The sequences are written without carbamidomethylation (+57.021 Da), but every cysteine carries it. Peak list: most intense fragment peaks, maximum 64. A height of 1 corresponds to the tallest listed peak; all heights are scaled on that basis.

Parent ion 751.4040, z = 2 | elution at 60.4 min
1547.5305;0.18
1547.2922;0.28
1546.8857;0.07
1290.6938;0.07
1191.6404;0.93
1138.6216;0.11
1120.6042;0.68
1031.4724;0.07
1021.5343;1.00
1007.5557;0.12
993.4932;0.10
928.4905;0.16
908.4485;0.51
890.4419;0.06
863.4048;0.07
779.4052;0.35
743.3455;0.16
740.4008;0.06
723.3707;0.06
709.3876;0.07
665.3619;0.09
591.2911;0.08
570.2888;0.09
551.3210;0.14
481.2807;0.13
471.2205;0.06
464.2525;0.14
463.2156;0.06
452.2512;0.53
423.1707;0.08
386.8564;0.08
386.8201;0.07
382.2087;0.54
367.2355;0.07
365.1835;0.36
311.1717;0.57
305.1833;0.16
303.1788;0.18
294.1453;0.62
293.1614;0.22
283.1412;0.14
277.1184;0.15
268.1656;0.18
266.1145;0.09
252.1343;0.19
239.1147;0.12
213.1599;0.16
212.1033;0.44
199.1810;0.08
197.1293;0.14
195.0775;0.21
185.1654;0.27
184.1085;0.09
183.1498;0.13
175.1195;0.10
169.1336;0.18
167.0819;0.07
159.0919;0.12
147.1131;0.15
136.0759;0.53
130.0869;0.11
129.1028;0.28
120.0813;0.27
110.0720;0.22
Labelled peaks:
y1 +K 147.1131
y3 +GT 305.1833
y4 +F 452.2512
y5 +V 551.3210
y6 +N 665.3619
y7 +N 779.4052
y8 +E 908.4485
y9 +I 1021.5343
y10 +V 1120.6042
y11 +A 1191.6404
b2 +NP 212.1033
b3 +V 311.1717
b4 +A 382.2087
b5 +V 481.2807
y1-H2O 129.1028
y1-NH3 130.0869
y8-H2O 890.4419
b2-NH3 195.0775
b3-H2O 293.1614
b3-NH3 294.1453
b4-NH3 365.1835
b5-NH3 464.2525
a2 184.1085
int. PV-CO 169.1336
int. VI-CO 185.1654
int. PV 197.1293
int. VI 213.1599
int. PVA 268.1656
int. PVAV 367.2355
int. IENN 471.2205
imm. F 120.0813
Call: NPVAVIENNVFGTK (firm, 99%)
Modified residues: none
Formula: C67H108N18O21
Mass error: -0.1 ppm
Matched intensity: 70%
Backbone bonds with an ion: 11 of 13
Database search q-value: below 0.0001
Precursor neutral mass: 1500.793 Da

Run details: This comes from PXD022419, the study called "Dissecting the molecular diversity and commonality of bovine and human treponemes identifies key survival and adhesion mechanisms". Experimental condition: organism: Treponema phagedenis; material: cell pellet. For digestion, trypsin was used. The mass spectrometer used for acquisition was Q Exactive.